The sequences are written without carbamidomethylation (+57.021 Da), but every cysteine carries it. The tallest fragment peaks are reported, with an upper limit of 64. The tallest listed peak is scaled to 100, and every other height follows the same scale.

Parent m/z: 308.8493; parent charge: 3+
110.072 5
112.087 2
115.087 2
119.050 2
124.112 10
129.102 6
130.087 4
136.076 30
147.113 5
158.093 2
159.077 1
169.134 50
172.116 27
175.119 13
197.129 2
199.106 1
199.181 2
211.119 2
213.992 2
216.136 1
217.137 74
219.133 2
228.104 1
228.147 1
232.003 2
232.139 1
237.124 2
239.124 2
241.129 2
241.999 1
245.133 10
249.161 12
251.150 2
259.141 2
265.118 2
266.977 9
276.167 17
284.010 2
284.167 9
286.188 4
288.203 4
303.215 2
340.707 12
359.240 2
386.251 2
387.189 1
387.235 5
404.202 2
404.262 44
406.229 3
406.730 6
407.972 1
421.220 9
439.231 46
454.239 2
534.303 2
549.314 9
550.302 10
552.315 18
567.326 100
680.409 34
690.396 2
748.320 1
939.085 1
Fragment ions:
- 147.113: y1
- 303.215: y2
- 404.262: y3
- 567.326: y4
- 284.167: y4(2+)
- 680.409: y5
- 340.707: y5(2+)
- 406.229: y6(2+)
- 245.133: b2
- 129.102: y1-18
- 130.087: y1-17
- 286.188: y2-17
- 386.251: y3-18
- 387.235: y3-17
- 549.314: y4-18
- 550.302: y4-17
- 217.137: a2
- 237.124: int(YT-28)
- 265.118: int(YT)
- 421.220: int(YTR)
- 534.303: int(LYTR)
- 112.087: R-17 immonium
- 136.076: Y immonium
Likeliest peptide: LMLYTRK
Match probability: 99%
Chemical formula: C42H73N11O10S | Intensity explained: 59% | Precursor neutral mass: 923.526 Da | Stretches of unproven order: none

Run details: Origin (species): Homo sapiens. Fragmentation was done with HCD.